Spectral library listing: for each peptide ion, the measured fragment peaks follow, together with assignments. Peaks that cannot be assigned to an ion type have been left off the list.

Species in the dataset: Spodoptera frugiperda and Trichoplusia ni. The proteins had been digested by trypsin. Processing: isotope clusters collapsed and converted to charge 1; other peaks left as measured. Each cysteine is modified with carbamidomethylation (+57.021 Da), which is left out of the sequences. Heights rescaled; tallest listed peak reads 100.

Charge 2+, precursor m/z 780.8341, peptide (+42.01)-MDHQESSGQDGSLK
110.072: 100 [imm(H)]
129.102: 34 [y1-H2O]
130.086: 26 [y1-NH3]
146.063: 6 [a1]
147.113: 41 [y1]
174.058: 8 [b1]
186.087: 3 [internal GQ]
225.098: 19 [internal DH-CO]
242.077: 3 [internal DGS-H2O]
242.186: 3 [y2-H2O]
244.093: 2 [internal QD]
253.093: 20 [internal DH]
258.109: 2 [internal QE]
260.088: 4 [internal DGS]
260.197: 22 [y2]
266.125: 12 [internal HQ]
301.115: 3 [internal GQD]
347.229: 9 [y3]
381.151: 9 [internal DHQ]
386.241: 7 [y4-H2O]
388.147: 3 [internal SGQD]
398.149: 35 [a3]
404.250: 44 [y4]
408.135: 4 [b3-H2O]
426.144: 47 [b3]
510.197: 3 [internal DHQE]
519.279: 16 [y5]
526.207: 6 [a4]
536.188: 5 [b4-H2O]
554.203: 39 [b4]
647.342: 2 [y6]
655.249: 4 [a5]
665.237: 3 [b5-H2O]
683.244: 30 [b5]
685.800: 3 [y13-NH3(2+)]
694.312: 3 [y13(2+)]
704.357: 13 [y7]
770.275: 10 [b6]
791.389: 13 [y8]
839.299: 10 [b7-H2O]
857.313: 6 [b7]
860.415: 3 [y9-H2O]
878.423: 26 [y9]
896.317: 5 [b8-H2O]
914.332: 4 [b8]
989.452: 12 [y10-H2O]
1007.465: 31 [y10]
1042.392: 8 [b9]
1117.515: 7 [y11-H2O]
1118.500: 23 [y11-NH3]
1135.523: 17 [y11]
1140.389: 2 [b10-NH3]
1157.417: 9 [b10]
1214.448: 4 [b11]
1272.587: 22 [y12]
1283.456: 14 [b12-H2O]
1301.477: 5 [b12]
1560.660: 30 [precursor]
Probability: 99%

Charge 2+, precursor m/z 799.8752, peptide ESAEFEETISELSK
120.081: 100 [imm(F)]
129.102: 62 [y1-H2O]
130.086: 24 [y1-NH3]
131.082: 10 [internal SA-CO]
147.113: 45 [y1]
159.076: 24 [internal SA]
173.092: 15 [internal AE-CO]
173.128: 11 [internal IS-CO]
183.113: 8 [internal IS-H2O]
187.144: 15 [internal TI-CO]
189.087: 29 [a2]
197.128: 16 [internal TI-H2O]
199.071: 58 [b2-H2O]
201.087: 97 [internal AE]
201.123: 21 [internal IS]
215.139: 16 [internal TI]
216.134: 12 [y2-H2O]
217.082: 42 [b2]
234.145: 57 [y2]
249.123: 30 [internal EF-CO]
270.108: 59 [b3-H2O]
277.118: 56 [internal EF]
288.119: 37 [b3]
312.154: 11 [internal ISE-H2O]
330.166: 18 [internal ISE]
342.129: 13 [internal EET-H2O]
347.228: 45 [y3]
348.155: 13 [internal AEF]
360.143: 10 [internal EET]
388.148: 12 [internal EFE-H2O]
399.149: 41 [b4-H2O]
406.159: 16 [internal EFE]
458.263: 12 [y4-H2O]
476.272: 28 [y4]
545.293: 10 [y5-H2O]
546.216: 8 [b5-H2O]
563.303: 83 [y5]
676.388: 29 [y6]
777.436: 43 [y7]
888.474: 9 [y8-H2O]
906.477: 62 [y8]
1017.508: 16 [y9-H2O]
1035.521: 54 [y9]
1182.588: 57 [y10]
1311.634: 16 [y11]
1382.668: 8 [y12]
Probability: 99%

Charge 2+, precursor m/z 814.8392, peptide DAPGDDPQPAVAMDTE
130.050: 11 [y1-H2O]
148.061: 49 [y1]
159.076: 11 [a2]
187.072: 8 [b2]
226.119: 44 [internal APG]
231.097: 19 [y2-H2O]
249.108: 66 [y2]
256.131: 9 [a3]
268.166: 26 [internal PAV]
270.108: 35 [internal PGD]
318.112: 19 [internal AMD]
328.114: 5 [internal DDP]
339.203: 31 [internal PAVA]
341.146: 11 [b4]
346.125: 38 [y3-H2O]
348.122: 10 [internal MDT]
364.135: 12 [y3]
385.135: 100 [internal PGDD]
394.206: 12 [internal PQPA]
417.180: 5 [internal VAMD]
419.159: 18 [internal AMDT]
456.174: 8 [b5]
470.242: 9 [internal PAVAM]
477.163: 10 [y4-H2O]
493.279: 12 [internal PQPAV]
495.172: 4 [y4]
548.202: 14 [y5-H2O]
564.316: 5 [internal PQPAVA]
566.211: 6 [y5]
585.271: 18 [internal PAVAMD]
610.246: 46 [internal PGDDPQ]
833.369: 12 [y8]
964.400: 6 [b10]
1063.469: 7 [b11]
Probability: 99%

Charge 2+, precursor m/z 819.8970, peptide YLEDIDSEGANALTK
129.103: 10 [y1-H2O]
130.087: 7 [y1-NH3]
136.076: 84 [imm(Y)]
147.113: 12 [y1]
158.093: 2 [internal AN-CO]
186.088: 2 [internal AN]
199.072: 3 [internal SE-H2O]
201.124: 7 [internal DI-CO]
215.139: 5 [internal LT]
217.082: 3 [internal SE]
227.067: 4 [internal ED-H2O]
229.118: 5 [internal DI]
230.150: 3 [y2-H2O]
243.134: 6 [internal LE]
245.077: 12 [internal ED]
248.161: 13 [y2]
249.160: 100 [a2]
277.155: 46 [b2]
299.172: 2 [internal NAL]
314.146: 5 [internal GANA]
340.150: 4 [internal LED-H2O]
344.143: 2 [internal DID]
358.161: 17 [internal LED]
361.244: 8 [y3]
406.198: 6 [b3]
432.282: 9 [y4]
473.188: 2 [internal EDID]
493.234: 2 [a4]
521.225: 16 [b4]
529.299: 2 [y5-NH3]
546.325: 8 [y5]
617.362: 4 [y6]
674.384: 17 [y7]
803.429: 6 [y8]
890.459: 19 [y9]
987.481: 3 [y10-H2O]
988.467: 3 [y10-NH3]
1005.487: 31 [y10]
1118.572: 8 [y11]
1216.568: 2 [y12-NH3]
1233.596: 11 [y12]
1344.634: 2 [y13-H2O]
1362.641: 11 [y13]
Probability: 99%

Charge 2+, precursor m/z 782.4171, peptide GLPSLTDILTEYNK
129.102: 45 [y1-H2O]
130.086: 11 [y1-NH3]
136.076: 17 [imm(Y)]
143.118: 76 [a2]
147.113: 21 [y1]
157.097: 58 [internal PS-CO]
167.081: 69 [internal PS-H2O]
171.113: 15 [b2]
173.128: 9 [internal SL-CO]
185.092: 100 [internal PS]
187.144: 5 [internal LT-CO]
197.128: 6 [internal LT-H2O]
201.123: 11 [internal SL]
203.103: 3 [internal TE-CO]
213.087: 3 [internal TE-H2O]
215.139: 14 [internal LT]
217.082: 4 [internal TD]
227.175: 3 [internal IL]
229.118: 6 [internal DI]
231.097: 14 [internal TE]
243.144: 4 [y2-H2O]
244.129: 14 [y2-NH3]
261.156: 51 [y2]
268.165: 4 [b3]
278.113: 8 [internal YN]
280.165: 54 [internal LPS-H2O]
298.176: 26 [internal LPS]
312.155: 6 [internal LTD-H2O]
326.170: 8 [internal LTE-H2O]
330.165: 21 [internal LTD]
337.187: 11 [b4-H2O]
342.202: 5 [internal DIL]
344.182: 5 [internal LTE]
355.198: 12 [b4]
394.161: 6 [internal TEY]
399.225: 14 [internal PSLT]
407.194: 7 [y3-NH3]
417.197: 7 [internal SLTD]
424.220: 57 [y3]
443.250: 13 [internal LTDI]
514.251: 44 [internal PSLTD]
535.249: 11 [y4-H2O]
540.266: 4 [y9-NH3(2+)]
553.264: 33 [y4]
627.334: 13 [internal PSLTDI]
654.311: 66 [y5]
749.381: 3 [y6-H2O]
750.371: 4 [y6-NH3]
767.393: 52 [y6]
880.476: 33 [y7]
995.503: 36 [y8]
1078.535: 7 [y9-H2O]
1096.551: 62 [y9]
1191.618: 5 [y10-H2O]
1209.635: 28 [y10]
1278.653: 8 [y11-H2O]
1296.667: 39 [y11]
1375.707: 7 [y12-H2O]
1393.719: 20 [y12]
Probability: 99%